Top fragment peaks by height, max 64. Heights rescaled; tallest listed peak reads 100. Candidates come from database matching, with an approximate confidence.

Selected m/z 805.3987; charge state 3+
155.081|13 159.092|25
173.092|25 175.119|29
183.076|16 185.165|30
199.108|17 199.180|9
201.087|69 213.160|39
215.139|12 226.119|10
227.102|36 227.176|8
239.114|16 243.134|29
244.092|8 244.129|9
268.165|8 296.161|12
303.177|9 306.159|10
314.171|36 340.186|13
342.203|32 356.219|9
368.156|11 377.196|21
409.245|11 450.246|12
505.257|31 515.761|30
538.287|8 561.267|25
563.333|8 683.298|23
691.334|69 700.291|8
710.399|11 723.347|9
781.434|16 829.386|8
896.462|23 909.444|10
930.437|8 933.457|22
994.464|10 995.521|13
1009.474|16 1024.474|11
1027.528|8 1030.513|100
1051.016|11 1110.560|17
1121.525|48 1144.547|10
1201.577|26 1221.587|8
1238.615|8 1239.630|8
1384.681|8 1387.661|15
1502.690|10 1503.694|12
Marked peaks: Imm-W at 159.09, a2 at 173.09, y1 at 175.12, b2-H2O at 183.08, internal PE-CO at 199.11, internal IL-CO at 199.18, b2 at 201.09, internal LE-CO at 215.14, internal PE at 227.10, internal IL at 227.18, internal LE at 243.13, internal DK at 244.13, b3-H2O at 296.16, y2 at 306.16, b3 at 314.17, internal PEL at 340.19, internal ILE at 356.22, y3 at 377.20, b4-H2O at 409.25, y4 at 505.26, y8++ at 515.76, b5-H2O at 538.29, y5 at 691.33, y7 at 933.46, y16++ at 994.46, b9 at 1027.53, y8 at 1030.51, y17++ at 1051.02, y9 at 1144.55, y10 at 1201.58, b12 at 1384.68, y11 at 1387.66, y12 at 1502.69, y12 isotope at 1503.69
Proposed peptide: EAILELDKDWGNPELWQAMR (confidence 99%)
Modified residues: none; Formula: C108H164N28O33S; Error: +0.3 ppm; Protein match: Polyamine ABC transporter, permease protein (SPO3474, Q5LMT8); Organism: Ruegeria pomeroyi; Order not shown by the fragments: E1-A2, E5-K8, E14-L15
Looks chimeric with: THELSDPGTAYQDVDAFLFGAR, charge 3, m/z 804.05; its peaks: b2 at 239.11, y3 at 303.18, b3 at 368.16, y4 at 450.25, y5 at 563.33, b6 at 683.30, y6 at 710.40, y7 at 781.43, y8 at 896.46, y10 at 1110.56, y11 at 1238.62

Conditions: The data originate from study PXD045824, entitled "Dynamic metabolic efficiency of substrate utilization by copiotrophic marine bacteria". Species in the dataset: Alteromonas macleodii and Ruegeria pomeroyi DSS-3. The sample: strain: DSS-3; material: cells; medium: acetate. The proteins underwent trypsin digestion. The measurements were made on Orbitrap Fusion.